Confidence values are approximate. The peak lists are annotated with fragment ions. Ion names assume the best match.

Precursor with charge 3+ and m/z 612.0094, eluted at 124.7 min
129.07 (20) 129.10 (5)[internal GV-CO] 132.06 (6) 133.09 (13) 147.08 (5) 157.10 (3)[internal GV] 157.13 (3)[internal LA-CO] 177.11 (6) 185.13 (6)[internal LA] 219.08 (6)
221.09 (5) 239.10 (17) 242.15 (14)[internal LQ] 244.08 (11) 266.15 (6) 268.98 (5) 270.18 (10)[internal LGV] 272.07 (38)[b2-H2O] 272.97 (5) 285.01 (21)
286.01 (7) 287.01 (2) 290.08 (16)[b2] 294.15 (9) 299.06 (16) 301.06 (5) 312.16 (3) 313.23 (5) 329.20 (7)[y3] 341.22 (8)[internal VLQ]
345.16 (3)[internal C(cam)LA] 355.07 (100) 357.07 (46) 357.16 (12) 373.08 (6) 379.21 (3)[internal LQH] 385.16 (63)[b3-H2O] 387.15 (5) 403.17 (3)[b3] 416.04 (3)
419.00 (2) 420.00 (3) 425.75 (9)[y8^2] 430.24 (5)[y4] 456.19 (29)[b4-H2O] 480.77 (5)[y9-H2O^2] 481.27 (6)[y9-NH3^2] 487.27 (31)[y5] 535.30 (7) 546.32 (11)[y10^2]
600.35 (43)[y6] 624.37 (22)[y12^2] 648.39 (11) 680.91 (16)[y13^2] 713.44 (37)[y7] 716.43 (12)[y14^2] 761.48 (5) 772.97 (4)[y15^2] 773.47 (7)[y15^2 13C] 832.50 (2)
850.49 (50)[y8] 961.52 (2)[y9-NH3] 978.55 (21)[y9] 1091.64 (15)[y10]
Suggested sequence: EC(cam)LALGVLQHILGTGPR 0.99
Matched intensity: 58% | Backbone bonds with an ion: 12 of 16 | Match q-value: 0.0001 | Protein: Putative cytochrome b-c1 complex subunit 2 mitochondrial-like protein (A0A4D5S0W0) | Taxon: Ixodes scapularis | Observed mass: 1833.006 Da | Order taken from the database: E1-C2, G6-V7, G15-R17

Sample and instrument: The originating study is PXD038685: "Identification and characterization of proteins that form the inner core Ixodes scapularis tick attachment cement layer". The study covers Ixodes scapularis and Oryctolagus cuniculus. The study identifies proteins forming the inner core layer of Ixodes scapularis attachment cement, aiming to find targets whose disruption would prevent tick feeding. Cement was isolated by laser-capture microdissection from cryosections of rabbit skin biopsies at sites where adult female ticks had been attached for 6 h or 24 h, and proteins were identified by LC-MS/MS, with unfed tick mouthparts used for comparison. Proteolytic enzyme: trypsin. Acquisition instrument: Q Exactive HF.